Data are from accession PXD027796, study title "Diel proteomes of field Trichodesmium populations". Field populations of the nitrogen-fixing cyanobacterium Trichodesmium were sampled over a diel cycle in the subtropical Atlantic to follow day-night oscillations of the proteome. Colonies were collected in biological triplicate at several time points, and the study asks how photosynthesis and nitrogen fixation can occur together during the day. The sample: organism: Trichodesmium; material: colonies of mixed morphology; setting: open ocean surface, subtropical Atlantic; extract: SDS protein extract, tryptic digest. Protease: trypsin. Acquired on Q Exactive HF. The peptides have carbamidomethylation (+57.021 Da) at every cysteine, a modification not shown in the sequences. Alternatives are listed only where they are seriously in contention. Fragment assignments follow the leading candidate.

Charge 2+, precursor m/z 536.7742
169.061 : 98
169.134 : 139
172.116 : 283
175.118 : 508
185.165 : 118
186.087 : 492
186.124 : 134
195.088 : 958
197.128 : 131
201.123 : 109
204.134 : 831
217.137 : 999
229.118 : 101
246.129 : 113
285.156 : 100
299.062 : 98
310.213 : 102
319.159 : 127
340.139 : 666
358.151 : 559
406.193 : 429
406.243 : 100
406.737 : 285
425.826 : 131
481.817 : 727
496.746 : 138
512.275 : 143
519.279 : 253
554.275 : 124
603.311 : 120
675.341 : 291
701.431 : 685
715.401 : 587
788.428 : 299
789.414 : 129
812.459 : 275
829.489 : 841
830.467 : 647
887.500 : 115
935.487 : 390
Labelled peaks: 186.12 is y2-H2O, 195.09 is b2, 204.13 is y2, 310.21 is internal PVL, 319.16 is y3, 340.14 is b3-H2O, 358.15 is b3, 406.19 is y4, 512.28 is internal PVLSD, 519.28 is y5, 554.28 is b5, 715.40 is y7, 935.49 is y9
Sequences that fit:
1. HGYPVLSDGK: 99%
Modifications: none; Elemental formula: C48H73N13O15; Monoisotopic mass: 1071.5349 Da; Precursor error: -1.0 ppm; Intensity explained: 40%; Order not fixed by the main ion series: P4-V5, G9-K10